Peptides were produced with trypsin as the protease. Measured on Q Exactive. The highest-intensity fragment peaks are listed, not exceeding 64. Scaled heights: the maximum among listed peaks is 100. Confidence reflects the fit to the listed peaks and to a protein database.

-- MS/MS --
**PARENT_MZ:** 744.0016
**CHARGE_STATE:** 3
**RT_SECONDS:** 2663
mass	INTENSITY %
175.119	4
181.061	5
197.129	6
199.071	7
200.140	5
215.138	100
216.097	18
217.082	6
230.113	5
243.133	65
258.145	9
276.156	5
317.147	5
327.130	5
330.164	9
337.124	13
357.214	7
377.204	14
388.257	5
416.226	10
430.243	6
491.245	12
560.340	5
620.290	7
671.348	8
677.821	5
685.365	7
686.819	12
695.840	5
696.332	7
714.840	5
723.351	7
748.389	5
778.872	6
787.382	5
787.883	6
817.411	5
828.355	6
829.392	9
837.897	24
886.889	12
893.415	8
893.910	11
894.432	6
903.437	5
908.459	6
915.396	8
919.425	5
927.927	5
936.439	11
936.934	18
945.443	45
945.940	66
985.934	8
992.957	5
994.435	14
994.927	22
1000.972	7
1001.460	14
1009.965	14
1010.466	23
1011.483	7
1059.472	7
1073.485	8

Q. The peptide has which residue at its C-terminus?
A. It is lysine (K).

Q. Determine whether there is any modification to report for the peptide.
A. Yes, record phosphorylation on S12.

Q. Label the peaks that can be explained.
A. 215.14 -> a2 | 945.94 -> y16-98^2 M+1 | 243.13 -> b2 | 945.44 -> y16-98^2 | 837.90 -> y14-98^2 | 1010.47 -> y17-98^2 M+1 | 994.93 -> y16^2 M+1 | 216.10 -> SQ internal | 377.20 -> y3 | 994.44 -> y16^2 | 1009.97 -> y17-98^2 | 886.89 -> y14^2 | 491.25 -> y4 | 330.16 -> b3 | 258.15 -> y2-18 | 985.93 -> y16-17^2 | 915.40 -> y7 | 723.35 -> y12-98^2 | 199.07 -> ES-18 internal | 620.29 -> y5 | 787.88 -> y13-98^2 M+1 | 217.08 -> ES internal | 787.38 -> y13-98^2 | 230.11 -> QT internal | 317.15 -> SQT internal | 817.41 -> y7-98 | 276.16 -> y2 | 748.39 -> y6

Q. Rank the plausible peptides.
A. IESQTQEEVRDS(ph)KENTEK
Confidence in the match: almost certain